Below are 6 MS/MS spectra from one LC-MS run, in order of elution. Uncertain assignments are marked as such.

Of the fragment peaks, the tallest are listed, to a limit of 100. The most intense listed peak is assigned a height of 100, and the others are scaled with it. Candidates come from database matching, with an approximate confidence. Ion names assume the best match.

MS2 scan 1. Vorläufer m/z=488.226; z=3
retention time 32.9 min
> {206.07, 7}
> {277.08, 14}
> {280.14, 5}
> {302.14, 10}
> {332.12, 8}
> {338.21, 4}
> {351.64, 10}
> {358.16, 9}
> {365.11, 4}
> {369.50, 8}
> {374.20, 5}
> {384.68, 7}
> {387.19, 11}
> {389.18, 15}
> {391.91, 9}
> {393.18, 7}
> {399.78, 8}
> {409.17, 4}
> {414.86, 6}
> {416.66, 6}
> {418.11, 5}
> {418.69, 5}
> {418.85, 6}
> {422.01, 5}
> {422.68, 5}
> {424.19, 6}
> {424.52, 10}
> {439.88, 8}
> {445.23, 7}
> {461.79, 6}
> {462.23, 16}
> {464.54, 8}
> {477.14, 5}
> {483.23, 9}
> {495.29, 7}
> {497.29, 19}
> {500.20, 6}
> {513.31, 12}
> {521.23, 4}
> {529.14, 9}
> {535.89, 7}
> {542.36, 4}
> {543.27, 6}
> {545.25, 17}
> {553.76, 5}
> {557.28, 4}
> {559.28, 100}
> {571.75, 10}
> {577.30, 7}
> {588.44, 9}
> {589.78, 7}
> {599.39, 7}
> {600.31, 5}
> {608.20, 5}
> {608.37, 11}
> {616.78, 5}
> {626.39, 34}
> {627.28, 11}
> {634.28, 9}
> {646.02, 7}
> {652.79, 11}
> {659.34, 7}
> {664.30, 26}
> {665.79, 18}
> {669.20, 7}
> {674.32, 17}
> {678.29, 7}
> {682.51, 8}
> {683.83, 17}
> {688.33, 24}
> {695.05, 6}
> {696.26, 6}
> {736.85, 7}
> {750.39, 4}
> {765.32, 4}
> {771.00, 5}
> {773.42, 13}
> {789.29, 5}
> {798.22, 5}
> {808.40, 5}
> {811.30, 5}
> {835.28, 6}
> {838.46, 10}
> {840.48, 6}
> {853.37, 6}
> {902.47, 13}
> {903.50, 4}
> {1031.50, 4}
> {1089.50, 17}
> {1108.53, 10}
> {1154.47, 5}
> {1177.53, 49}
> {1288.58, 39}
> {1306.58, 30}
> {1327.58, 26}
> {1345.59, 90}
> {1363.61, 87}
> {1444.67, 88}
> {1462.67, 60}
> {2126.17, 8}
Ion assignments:
497.29: y5
553.76: y9(2+)
1177.53: y10
1306.58: y11
1363.61: y12
1288.58: b12
1089.50: y9-NH3
545.25: y9-NH3(2+)
1345.59: y12-H2O
Rank 1: VGEAWQDRPGAPR and an aluminium ion in place of three protons (+23.958 Da), position not fixed by the fragments
Probability correct: 0.90
Not ruled out: none found

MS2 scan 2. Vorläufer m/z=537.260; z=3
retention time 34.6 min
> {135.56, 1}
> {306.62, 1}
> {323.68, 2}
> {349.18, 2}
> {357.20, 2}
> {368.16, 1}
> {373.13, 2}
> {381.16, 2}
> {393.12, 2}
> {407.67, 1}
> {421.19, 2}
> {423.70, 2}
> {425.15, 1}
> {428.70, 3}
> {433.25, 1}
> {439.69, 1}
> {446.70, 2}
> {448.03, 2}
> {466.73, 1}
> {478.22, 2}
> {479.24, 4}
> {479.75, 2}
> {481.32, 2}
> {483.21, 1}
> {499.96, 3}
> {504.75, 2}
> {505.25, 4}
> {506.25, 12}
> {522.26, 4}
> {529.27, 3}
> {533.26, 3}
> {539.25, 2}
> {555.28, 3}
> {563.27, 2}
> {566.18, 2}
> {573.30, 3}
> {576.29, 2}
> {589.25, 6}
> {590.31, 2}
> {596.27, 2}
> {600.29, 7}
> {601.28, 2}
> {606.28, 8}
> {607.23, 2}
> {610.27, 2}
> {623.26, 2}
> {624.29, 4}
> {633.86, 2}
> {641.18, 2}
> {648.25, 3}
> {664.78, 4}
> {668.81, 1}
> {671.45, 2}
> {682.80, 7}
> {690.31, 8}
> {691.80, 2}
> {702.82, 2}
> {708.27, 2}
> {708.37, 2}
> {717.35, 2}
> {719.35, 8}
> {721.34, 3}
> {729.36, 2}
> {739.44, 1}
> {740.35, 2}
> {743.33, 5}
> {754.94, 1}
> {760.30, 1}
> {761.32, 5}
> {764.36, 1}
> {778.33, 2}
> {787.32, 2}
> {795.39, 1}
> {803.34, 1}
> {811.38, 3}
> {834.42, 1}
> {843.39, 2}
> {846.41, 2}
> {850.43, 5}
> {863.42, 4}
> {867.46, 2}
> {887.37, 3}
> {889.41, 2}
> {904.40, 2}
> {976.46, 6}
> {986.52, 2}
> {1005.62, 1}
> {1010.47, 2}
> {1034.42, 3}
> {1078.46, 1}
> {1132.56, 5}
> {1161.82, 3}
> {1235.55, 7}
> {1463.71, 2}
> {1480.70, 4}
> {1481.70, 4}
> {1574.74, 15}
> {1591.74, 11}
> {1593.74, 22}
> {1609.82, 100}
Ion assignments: no assignments
Rank 1: unknown

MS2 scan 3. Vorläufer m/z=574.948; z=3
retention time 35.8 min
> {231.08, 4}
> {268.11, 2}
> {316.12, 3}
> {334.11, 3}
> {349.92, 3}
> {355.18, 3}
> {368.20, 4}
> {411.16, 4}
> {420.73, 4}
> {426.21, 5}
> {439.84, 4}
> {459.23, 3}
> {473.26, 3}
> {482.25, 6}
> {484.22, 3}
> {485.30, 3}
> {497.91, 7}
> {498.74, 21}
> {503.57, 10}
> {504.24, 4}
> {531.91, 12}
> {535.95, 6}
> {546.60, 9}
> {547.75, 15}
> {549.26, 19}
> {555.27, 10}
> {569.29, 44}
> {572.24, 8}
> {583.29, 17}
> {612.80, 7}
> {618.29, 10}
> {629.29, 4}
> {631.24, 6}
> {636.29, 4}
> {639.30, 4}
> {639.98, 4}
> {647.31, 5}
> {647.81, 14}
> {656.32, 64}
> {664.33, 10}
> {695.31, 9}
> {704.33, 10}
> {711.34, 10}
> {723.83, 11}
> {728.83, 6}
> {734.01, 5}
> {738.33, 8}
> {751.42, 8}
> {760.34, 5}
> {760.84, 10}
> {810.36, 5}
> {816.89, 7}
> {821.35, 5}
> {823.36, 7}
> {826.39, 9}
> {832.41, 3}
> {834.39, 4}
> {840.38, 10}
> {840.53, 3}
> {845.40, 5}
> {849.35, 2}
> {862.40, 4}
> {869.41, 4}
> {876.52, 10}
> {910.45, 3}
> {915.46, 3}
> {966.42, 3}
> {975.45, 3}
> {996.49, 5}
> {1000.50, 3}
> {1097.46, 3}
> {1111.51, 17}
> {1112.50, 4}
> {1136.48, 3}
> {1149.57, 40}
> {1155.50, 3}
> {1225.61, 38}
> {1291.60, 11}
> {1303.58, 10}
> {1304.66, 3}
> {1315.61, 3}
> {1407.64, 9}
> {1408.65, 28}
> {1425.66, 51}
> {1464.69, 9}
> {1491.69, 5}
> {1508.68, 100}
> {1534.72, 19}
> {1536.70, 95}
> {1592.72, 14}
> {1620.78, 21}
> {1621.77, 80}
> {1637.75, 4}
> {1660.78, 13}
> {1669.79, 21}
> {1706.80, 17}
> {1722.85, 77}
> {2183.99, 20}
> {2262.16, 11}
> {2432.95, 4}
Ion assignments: no assignments
Rank 1: not identified

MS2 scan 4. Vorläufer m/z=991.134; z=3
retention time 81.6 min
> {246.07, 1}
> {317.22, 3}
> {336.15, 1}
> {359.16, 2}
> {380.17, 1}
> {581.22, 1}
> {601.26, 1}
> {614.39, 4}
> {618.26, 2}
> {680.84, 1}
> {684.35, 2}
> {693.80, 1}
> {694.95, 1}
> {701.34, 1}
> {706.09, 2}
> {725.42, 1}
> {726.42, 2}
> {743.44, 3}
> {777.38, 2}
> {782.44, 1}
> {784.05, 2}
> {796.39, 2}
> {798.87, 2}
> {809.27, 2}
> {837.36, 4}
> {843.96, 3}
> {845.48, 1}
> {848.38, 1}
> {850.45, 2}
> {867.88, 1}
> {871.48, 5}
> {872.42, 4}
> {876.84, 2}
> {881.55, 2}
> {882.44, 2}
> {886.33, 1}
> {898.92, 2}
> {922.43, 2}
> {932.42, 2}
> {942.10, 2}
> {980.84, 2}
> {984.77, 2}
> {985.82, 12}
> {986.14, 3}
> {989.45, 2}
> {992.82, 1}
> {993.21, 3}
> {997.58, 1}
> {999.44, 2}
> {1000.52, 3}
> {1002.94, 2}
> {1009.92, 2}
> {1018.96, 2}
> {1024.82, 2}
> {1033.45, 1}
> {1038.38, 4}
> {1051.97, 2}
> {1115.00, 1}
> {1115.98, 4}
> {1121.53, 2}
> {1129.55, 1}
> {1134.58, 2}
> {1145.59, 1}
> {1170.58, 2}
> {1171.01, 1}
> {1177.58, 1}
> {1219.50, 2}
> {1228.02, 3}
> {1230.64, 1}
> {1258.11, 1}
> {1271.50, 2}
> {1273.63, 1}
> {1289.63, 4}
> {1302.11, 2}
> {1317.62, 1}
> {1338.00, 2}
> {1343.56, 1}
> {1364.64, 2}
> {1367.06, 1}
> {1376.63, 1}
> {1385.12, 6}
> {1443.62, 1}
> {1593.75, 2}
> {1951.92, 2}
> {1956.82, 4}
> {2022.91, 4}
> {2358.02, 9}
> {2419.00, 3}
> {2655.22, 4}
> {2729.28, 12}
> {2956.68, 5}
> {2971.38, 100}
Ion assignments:
317.22: y3
614.39: y6
743.44: y7
871.48: y8
1000.52: y9
1129.55: y10
1230.64: y11
882.44: y16(2+)
1951.92: y18
1121.53: b10
1115.00: b20(2+)
2358.02: b21
2655.22: b24
725.42: y7-H2O
932.42: b8-NH3
701.34: b14-H3PO4(2+)
1171.01: b21-NH3(2+)
Rank 1: LKPNT[Phospho]PFAATSSM[Oxidation]GLETEEQEPSIIGK
Probability correct: 0.60
Not ruled out: none found

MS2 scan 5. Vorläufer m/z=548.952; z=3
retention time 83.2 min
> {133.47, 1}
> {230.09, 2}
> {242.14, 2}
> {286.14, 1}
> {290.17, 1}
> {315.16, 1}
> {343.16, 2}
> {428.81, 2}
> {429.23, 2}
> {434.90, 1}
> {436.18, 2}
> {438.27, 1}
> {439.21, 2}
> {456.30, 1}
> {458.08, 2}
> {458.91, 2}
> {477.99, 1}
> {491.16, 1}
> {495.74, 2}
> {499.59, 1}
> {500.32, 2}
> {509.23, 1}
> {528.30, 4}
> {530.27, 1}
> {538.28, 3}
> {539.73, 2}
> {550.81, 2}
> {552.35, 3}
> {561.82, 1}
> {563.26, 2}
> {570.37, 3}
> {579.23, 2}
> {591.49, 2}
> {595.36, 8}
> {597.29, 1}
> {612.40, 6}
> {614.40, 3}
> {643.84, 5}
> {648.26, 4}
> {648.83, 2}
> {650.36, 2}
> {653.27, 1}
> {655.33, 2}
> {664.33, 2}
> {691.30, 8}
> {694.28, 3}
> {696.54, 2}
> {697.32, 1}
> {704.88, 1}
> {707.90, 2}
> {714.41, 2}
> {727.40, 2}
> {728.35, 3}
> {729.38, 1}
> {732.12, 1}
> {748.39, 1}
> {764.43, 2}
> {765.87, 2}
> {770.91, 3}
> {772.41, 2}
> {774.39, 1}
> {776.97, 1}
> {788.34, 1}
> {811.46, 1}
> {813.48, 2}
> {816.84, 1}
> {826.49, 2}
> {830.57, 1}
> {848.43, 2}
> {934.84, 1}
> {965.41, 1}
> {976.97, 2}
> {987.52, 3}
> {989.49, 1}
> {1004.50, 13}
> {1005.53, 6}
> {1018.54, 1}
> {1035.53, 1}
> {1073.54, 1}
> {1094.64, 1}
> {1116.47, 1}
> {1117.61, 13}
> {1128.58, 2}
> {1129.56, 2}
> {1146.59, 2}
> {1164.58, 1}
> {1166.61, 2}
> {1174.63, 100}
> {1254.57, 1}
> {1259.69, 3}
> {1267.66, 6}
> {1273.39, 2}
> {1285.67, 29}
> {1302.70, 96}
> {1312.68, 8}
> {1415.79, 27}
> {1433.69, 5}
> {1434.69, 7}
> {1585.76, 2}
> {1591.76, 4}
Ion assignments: no assignments
Rank 1: not identified

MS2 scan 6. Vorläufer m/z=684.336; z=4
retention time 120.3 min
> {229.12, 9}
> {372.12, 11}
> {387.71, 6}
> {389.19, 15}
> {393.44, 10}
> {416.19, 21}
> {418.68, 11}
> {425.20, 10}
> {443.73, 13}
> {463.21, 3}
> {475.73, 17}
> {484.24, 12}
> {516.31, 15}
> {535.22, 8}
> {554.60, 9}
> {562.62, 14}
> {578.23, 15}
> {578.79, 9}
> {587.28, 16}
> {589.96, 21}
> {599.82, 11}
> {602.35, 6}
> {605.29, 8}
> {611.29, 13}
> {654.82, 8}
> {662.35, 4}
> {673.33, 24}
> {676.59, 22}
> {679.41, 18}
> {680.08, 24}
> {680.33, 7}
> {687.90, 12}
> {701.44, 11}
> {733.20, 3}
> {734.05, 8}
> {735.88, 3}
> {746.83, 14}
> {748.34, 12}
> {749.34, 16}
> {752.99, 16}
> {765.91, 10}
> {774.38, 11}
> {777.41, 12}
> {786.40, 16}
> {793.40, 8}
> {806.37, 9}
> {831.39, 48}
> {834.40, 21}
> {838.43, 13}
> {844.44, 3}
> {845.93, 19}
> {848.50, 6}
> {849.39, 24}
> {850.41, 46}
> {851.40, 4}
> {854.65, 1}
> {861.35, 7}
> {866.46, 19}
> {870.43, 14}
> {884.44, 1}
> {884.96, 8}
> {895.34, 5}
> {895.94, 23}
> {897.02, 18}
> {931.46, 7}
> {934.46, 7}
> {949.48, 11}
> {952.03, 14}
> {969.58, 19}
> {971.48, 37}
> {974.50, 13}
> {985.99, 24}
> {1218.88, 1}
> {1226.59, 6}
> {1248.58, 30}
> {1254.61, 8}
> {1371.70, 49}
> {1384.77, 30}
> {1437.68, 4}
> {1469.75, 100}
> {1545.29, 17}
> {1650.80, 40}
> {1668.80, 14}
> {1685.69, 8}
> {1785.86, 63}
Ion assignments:
662.35: y6
870.43: y8
971.48: y9
1371.70: y13
735.88: y14(2+)
786.40: y15(2+)
562.62: y16(3+)
777.41: y22(3+)
748.34: b6
849.39: b7
425.20: b7(2+)
1650.80: b15
1668.80: y16-NH3
834.40: y16-H2O(2+)
934.46: y18-H2O(2+)
831.39: b7-H2O
931.46: b8-NH3
673.33: b12-H2O(2+)
680.08: parent-NH3(4+)
680.33: parent-NH3(4+) isotope
Rank 1: M[Oxidation]KEITETVTNTVTN[Deamidated]AITHAAESLDK
Probability correct: 0.35
Not ruled out: none found

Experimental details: The material is from Homo sapiens. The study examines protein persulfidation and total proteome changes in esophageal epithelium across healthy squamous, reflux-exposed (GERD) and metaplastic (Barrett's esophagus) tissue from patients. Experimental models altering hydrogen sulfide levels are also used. Proteolysis was carried out with trypsin. Spectra were acquired on timsTOF Pro 2.